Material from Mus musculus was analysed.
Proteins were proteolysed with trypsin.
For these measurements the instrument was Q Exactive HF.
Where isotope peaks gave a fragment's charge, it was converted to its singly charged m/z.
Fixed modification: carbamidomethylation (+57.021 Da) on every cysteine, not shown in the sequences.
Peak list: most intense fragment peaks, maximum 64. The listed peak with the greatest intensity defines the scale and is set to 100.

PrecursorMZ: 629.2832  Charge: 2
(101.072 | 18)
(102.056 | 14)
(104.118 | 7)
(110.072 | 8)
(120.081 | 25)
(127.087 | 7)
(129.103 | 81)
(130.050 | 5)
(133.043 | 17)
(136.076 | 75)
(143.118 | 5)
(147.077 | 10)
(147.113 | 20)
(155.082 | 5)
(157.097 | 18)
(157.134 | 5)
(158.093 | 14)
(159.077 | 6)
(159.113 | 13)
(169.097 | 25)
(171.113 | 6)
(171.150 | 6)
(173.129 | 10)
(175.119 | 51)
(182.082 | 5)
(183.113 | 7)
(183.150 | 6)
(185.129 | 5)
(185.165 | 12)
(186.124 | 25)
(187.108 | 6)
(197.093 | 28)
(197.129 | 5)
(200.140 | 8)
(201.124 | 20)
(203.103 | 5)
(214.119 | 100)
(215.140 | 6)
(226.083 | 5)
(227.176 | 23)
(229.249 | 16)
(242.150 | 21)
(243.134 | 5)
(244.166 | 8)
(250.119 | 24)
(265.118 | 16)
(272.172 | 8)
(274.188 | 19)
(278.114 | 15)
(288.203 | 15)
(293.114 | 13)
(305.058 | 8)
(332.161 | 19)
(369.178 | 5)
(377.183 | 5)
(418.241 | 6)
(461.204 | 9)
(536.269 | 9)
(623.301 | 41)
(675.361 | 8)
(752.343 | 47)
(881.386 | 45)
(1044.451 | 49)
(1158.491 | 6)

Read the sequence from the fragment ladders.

With a charge of 2+, the precursor at m/z 629.2832 amounts to 1256.552 Da as a neutral molecule.

y series, reading in from the C-terminus, initial value water plus a proton (19.018):
y1 175.119: +156.101 = R
y2 274.188: +99.069 = V
y4 536.269: +262.081 = a gap that fits D + F, or D + M(+15.99), or M + M (order open)
y5 623.301: +87.032 = S
y6 752.343: +129.042 = E
y7 881.386: +129.043 = E
y8 1044.451: +163.065 = Y
y9 1158.491: +114.040 = N
Going from the last y ion to the whole peptide (MH+): 99.07 = V

From the N-terminus, the b series, with one proton (1.007) as its origin:
b2 214.119: +213.112 = a gap that fits G + R, or N + V (order open)
b3 377.183: +163.064 = Y

Partial sequence: VNYEES(262.081 Da)VR.

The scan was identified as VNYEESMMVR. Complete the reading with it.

262.081 Da is MM, whose residues add up to 262.081.
Whole peptide: calculated 1256.553 Da, measured 1256.552.

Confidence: 99%
Peak assignments:
ion	m/z
y1	175.119
y2	274.188
y4	536.269
y5	623.301
y6	752.343
y7	881.386
y8	1044.451
y9	1158.491
b2	214.119
b3	377.183
y1-NH3	158.093
b2-NH3	197.093
a2	186.124
NY-CO internal	250.119
YE-CO internal	265.118
NY internal	278.114
YE internal	293.114
Imm-E	102.056
Imm-Y	136.076